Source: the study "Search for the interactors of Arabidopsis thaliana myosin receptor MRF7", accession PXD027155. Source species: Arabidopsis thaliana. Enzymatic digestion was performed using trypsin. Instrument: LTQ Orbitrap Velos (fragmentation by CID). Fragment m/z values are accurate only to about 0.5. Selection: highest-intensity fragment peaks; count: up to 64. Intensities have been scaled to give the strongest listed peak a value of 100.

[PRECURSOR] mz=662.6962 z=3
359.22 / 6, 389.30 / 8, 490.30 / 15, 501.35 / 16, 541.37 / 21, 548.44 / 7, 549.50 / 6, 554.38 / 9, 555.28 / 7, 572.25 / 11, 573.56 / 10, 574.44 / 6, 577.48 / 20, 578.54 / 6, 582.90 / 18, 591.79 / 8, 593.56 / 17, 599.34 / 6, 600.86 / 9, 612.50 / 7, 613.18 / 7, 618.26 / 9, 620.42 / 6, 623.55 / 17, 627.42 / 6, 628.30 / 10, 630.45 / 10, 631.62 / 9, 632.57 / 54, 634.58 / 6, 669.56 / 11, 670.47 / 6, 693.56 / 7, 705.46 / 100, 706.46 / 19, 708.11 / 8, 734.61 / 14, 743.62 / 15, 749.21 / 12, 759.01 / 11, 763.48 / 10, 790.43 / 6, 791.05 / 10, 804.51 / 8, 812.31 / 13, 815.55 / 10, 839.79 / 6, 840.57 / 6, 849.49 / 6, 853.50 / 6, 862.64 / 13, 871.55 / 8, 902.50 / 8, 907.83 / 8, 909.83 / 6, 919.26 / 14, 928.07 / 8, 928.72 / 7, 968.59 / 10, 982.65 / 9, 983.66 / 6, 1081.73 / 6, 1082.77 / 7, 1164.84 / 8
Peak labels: 389.30 is y3, 490.30 is y4, 577.48 is y5, 705.46 is y7, 804.51 is y8, 708.11 is y13++, 743.62 is y14++, 501.35 is b5, 572.25 is b6, 669.56 is b7, 968.59 is b9, 1081.73 is b10, 541.37 is b10++, 749.21 is b15++, 630.45 is y6-H2O, 734.61 is y14-H2O++, 554.38 is b6-H2O, 582.90 is b11-H2O++, 632.57 is b12-H2O++, 578.54 is y5 iso1, 670.47 is b7 iso1, 706.46 is y7 iso1
Top candidate: TATNIAPWILTVGASTVDR (prob. 99%)
Mods: none | Calculated monoisotopic mass: 1985.0582 Da | Backbone bonds with an ion: 10 of 18 | Specificity: one end was not made by the enzyme | Residues whose order the peaks leave open: T1-I5, W8-I9, G13-A14, V17-R19